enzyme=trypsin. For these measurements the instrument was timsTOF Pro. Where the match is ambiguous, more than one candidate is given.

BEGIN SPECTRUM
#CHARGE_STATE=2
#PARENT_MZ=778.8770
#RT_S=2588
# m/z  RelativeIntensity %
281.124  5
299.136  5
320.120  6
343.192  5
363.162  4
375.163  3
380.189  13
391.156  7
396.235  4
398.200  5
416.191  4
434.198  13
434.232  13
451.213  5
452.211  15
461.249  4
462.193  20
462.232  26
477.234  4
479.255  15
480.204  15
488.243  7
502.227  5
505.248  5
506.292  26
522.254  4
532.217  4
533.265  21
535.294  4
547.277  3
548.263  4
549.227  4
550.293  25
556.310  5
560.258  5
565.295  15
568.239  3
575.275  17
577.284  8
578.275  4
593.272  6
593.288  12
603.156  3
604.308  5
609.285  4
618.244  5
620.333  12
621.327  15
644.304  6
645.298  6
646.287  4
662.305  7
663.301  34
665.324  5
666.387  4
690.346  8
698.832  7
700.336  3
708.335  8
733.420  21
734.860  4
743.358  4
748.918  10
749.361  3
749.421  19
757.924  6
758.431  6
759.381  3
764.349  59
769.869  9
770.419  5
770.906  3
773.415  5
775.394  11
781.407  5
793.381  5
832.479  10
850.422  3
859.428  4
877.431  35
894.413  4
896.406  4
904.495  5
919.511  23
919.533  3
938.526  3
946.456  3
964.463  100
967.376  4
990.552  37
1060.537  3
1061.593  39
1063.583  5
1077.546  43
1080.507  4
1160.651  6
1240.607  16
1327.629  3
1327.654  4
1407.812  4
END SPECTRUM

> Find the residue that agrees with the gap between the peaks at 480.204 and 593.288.
The step is 113.084; leucine or isoleucine (L/I) has residue mass 113.084 and matches it.

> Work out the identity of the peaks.
* 461.249 = y_3
* 663.301 = y_5
* 764.349 = y_6
* 877.431 = y_7
* 964.463 = y_8
* 1077.546 = y_9
* 1240.607 = y_10
* 1327.629 = y_11
* 743.358 = y_13++
* 480.204 = b_5
* 593.288 = b_6
* 645.298 = y_5-H2O
* 859.428 = y_7-H2O
* 946.456 = y_8-H2O
* 698.832 = y_12-H2O++
* 462.193 = b_5-H2O
* 575.275 = b_6-H2O
* 662.305 = b_7-H2O
* 775.394 = b_8-H2O
* 452.211 = a_5
* 565.295 = a_6
* 769.869 = precursor-H2O++
* 451.213 = internal-SSYL

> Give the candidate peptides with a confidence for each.
AASSYLSLTSDQWK
Match confidence: high, 99%